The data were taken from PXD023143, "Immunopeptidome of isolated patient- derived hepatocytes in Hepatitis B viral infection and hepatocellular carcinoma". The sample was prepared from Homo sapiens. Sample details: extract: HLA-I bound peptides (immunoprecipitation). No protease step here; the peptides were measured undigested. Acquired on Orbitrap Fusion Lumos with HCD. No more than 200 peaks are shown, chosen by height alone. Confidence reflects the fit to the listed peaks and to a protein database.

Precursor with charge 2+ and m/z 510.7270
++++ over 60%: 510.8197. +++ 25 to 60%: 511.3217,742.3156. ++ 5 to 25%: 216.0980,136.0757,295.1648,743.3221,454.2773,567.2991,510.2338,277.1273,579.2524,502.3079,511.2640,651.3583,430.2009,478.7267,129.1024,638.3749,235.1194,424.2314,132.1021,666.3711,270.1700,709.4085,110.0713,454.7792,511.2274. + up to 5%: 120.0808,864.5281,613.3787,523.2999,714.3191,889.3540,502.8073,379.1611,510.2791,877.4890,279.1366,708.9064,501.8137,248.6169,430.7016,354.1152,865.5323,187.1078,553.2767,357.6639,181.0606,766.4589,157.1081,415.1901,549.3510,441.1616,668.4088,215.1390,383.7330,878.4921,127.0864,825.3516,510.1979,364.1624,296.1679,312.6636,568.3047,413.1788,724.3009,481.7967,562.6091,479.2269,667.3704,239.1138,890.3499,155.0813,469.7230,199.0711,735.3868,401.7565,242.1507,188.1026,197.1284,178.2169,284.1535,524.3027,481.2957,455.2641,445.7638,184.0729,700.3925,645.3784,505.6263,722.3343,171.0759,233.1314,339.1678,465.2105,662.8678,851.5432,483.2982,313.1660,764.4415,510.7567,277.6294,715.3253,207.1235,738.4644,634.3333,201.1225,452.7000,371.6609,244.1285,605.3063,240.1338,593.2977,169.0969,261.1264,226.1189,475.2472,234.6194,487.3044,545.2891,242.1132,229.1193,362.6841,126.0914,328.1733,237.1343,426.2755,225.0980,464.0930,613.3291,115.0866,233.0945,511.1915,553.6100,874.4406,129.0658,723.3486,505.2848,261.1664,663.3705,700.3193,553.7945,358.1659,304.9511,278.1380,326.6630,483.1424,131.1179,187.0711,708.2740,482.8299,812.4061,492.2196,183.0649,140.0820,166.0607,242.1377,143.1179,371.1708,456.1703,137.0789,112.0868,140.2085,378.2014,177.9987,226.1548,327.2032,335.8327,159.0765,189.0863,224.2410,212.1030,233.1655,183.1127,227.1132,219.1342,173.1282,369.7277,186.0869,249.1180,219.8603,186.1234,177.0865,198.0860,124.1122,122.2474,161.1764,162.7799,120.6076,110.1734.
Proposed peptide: PHETGGYM(ox)L, probability 99%
Theoretical neutral mass: 1019.4382 Da | Explained intensity: 22% | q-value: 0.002 | Source protein: Fibronectin (FN1, P02751) | Measured neutral mass: 1019.439 Da | Order taken from the database: P1-H2
Peak identities: 132.1021 (y1), 279.1366 (y2), 235.1194 (b2), 364.1624 (b3), 465.2105 (b4), 579.2524 (b6), 742.3156 (b7), 371.6609 (b7^2), 889.3540 (b8), 215.1390 (y2-CH4SO), 261.1264 (y2-H2O), 378.2014 (y3-CH4SO), 593.2977 (y6-CH4SO), 722.3343 (y7-CH4SO), 724.3009 (b7-H2O), 825.3516 (b8-CH4SO), 207.1235 (a2), 714.3191 (a7), 478.7267 (precursor-CH4SO^2), 198.0860 (internal TGG-H2O), 216.0980 (internal TGG), 379.1611 (internal TGGY), 110.0713 (imm. H), 136.0757 (imm. Y), 137.0789 (imm. Y M+1), 479.2269 (precursor-CH4SO^2 M+1), 715.3253 (a7 M+1), 743.3221 (b7 M+1), 890.3499 (b8 M+1)